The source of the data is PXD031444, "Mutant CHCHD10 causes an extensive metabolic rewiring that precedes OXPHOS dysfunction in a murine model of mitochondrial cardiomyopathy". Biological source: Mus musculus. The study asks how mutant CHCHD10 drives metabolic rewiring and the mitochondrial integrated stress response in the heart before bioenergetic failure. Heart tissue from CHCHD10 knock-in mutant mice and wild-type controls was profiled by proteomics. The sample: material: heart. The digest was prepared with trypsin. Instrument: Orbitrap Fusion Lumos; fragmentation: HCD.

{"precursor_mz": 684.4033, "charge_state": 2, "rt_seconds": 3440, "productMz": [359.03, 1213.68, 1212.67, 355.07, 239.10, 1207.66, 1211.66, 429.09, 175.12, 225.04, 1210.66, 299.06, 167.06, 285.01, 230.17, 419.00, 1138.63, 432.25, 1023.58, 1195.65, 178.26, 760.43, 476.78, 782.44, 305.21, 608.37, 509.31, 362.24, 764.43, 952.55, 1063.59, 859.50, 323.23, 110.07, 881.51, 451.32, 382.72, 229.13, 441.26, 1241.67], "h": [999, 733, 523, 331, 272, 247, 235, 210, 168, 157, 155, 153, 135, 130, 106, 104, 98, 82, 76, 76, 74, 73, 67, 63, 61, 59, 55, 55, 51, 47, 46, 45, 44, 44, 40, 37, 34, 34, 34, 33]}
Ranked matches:
1. (tmtpro)-GFVSSVAAVAR	90%
Modifications: a TMTpro tag on the N-terminus
Elemental formula: C55[13C]7H103N15[15N]2O17
Monoisotopic mass: 1366.7893 Da
Error: +2.0 ppm
Protein's organism: Mus musculus
Neutral mass: 1366.792 Da
Fragment ions:
175.12  y1
229.13  y2-17
305.21  tag ion
362.24  b1
509.31  b2
608.37  b3
760.43  y8
764.43  b5-18
782.44  b5
859.50  y9
881.51  b6
952.55  b7
1023.58  b8